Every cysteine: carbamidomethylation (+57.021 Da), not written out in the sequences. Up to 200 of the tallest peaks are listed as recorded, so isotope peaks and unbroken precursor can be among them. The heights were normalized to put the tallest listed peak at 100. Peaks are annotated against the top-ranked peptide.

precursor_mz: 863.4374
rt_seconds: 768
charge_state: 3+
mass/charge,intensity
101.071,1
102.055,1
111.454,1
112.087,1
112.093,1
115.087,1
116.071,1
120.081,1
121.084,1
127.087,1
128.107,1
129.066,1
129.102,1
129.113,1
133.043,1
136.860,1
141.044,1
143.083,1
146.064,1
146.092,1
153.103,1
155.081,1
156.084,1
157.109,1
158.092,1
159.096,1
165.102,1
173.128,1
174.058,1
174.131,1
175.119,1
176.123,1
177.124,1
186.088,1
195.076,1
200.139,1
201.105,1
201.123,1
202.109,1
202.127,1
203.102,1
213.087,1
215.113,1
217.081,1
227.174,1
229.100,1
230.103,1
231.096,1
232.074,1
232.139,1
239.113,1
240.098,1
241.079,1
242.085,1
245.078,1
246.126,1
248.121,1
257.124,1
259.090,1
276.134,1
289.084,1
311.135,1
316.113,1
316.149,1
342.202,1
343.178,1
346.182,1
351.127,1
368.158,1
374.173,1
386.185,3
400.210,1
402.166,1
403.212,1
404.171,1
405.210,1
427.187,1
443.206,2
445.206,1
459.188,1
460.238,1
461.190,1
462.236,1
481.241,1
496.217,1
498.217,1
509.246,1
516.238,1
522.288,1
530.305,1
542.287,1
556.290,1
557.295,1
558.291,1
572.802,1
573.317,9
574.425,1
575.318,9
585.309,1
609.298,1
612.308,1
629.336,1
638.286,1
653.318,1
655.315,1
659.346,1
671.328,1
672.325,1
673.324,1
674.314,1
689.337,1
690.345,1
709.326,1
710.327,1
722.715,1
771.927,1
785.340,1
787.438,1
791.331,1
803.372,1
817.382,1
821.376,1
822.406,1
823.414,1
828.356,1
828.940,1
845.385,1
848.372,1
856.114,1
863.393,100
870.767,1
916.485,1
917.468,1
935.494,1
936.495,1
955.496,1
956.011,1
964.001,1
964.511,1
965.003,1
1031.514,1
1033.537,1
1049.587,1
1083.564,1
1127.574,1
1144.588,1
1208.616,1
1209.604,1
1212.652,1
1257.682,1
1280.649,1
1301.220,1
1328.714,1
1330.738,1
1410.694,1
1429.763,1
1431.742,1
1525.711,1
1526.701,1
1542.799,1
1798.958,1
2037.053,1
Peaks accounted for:
Imm-Q	101.071
a1	102.055
Imm-R-NH3	112.087
Imm-F	120.081
Imm-F M+1	121.084
Imm-R	129.113
y1-H2O	157.109
y1-NH3	158.092
y1-NH3 M+1	159.096
y1	175.119
y1 M+1	176.123
y1 M+2	177.124
a2	231.096
b2-H2O	241.079
b2-H2O M+1	242.085
b2	259.090
y4	530.305
y9++	572.802
y10++	629.336
y5	659.346
y13++	771.927
y6	787.438
y14++	828.940
y7	916.485
y17-NH3++	955.496
y17++	964.001
y8	1031.514
y19-NH3++	1083.564
y9-NH3	1127.574
y9	1144.588
y10	1257.682
y11	1328.714
y12	1429.763
y16	1798.958
y18-H2O	2037.053
Rank 1: EEFQQQAANLTAIIDEKEQNLR
Match probability: 99%
Molecular formula: C110H178N32O40; Intensity explained: 6%; Bond coverage: 15 of 21; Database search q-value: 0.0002; Observed mass: 2587.290 Da; Order taken from the database: F3-Q5, Q19-L21

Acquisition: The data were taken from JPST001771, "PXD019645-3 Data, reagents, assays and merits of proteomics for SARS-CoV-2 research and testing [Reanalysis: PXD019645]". Recorded for this sample: material: cells. Cleaved with trypsin. Spectra were acquired on Orbitrap Fusion Lumos.